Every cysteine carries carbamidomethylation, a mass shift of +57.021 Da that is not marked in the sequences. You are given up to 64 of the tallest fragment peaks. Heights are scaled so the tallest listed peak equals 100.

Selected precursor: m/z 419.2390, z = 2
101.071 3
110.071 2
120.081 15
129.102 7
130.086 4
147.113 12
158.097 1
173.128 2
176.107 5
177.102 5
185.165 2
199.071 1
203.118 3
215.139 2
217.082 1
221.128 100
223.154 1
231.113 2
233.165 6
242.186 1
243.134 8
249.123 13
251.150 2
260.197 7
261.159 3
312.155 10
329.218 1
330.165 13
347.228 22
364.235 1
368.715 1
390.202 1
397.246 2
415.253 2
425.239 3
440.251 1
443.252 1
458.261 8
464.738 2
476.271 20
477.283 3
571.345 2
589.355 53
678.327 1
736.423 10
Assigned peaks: [(147.113, "y1"), (260.197, "y2"), (347.228, "y3"), (476.271, "y4"), (589.355, "y5"), (736.423, "y6"), (368.715, "y6^2+"), (249.123, "b2"), (129.102, "y1-18"), (130.086, "y1-17"), (242.186, "y2-18"), (329.218, "y3-18"), (458.261, "y4-18"), (571.345, "y5-18"), (231.113, "b2-18"), (221.128, "a2"), (199.071, "int. ES-18"), (215.139, "int. IE-28"), (217.082, "int. ES"), (233.165, "int. FI-28"), (243.134, "int. IE"), (261.159, "int. FI"), (312.155, "int. IES-18"), (330.165, "int. IES"), (390.202, "int. FIE"), (443.252, "int. IESL"), (120.081, "Imm-F")]
Shortlist:
  TFIESLK (99%)
Formula: C39H64N8O12; Calculated monoisotopic mass: 836.4644 Da; Share of listed intensity explained: 89%; Cleavages seen: 6 of 6

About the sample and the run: The sample: run type: standard. Precursor fragmentation: HCD. The peptides are synthetic standards.